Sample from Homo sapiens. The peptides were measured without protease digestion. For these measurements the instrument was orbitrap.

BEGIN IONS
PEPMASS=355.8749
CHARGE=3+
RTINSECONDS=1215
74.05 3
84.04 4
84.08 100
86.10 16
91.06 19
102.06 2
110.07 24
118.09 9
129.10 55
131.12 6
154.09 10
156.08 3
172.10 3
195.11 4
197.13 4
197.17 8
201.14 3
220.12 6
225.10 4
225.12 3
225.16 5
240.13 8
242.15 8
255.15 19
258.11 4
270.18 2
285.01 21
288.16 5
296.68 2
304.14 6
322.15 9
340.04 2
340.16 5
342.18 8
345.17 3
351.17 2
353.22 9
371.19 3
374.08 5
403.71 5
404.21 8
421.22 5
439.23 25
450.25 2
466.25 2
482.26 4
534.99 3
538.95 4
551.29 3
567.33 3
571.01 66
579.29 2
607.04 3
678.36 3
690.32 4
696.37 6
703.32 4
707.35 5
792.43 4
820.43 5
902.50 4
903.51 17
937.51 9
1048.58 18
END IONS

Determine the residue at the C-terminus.
Valine [V].

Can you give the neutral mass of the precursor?
Neutral mass: 1064.603 Da; formula: (m/z − 1.00728) × 3.

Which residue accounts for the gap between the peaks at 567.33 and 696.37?
The distance between the peaks is 129.04, which fits the residue mass of glutamate (E), 129.04.

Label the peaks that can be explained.
118.09 = y1+; 255.15 = y2+; 342.18 = y3+; 439.23 = y4+; 220.12 = y4++; 567.33 = y5+; 696.37 = y6+; 937.51 = y8+; 421.22 = y4-H2O+; 678.36 = y6-H2O+; 403.71 = y7-H2O++; 404.21 = y7-NH3++; 225.16 = b2-NH3+; 353.22 = b3-NH3+; 482.26 = b4-NH3+; 466.25 = b8-NH3++; 304.14 = int. PSH-H2O; 322.15 = int. PSH; 371.19 = int. LQE; 450.25 = int. KPSH; 84.04 = Imm-E-H2O; 84.08 = Imm-K-NH3; 86.10 = Imm-L/I; 102.06 = Imm-E; 110.07 = Imm-H

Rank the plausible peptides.
KLQEKPSHV
Match probability: 0.99

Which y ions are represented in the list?
y1, y2, y3, y4, y5, y6 and y8.

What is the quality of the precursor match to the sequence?
The calculated value is m/z 355.8732, and the resulting error is +4.7 ppm.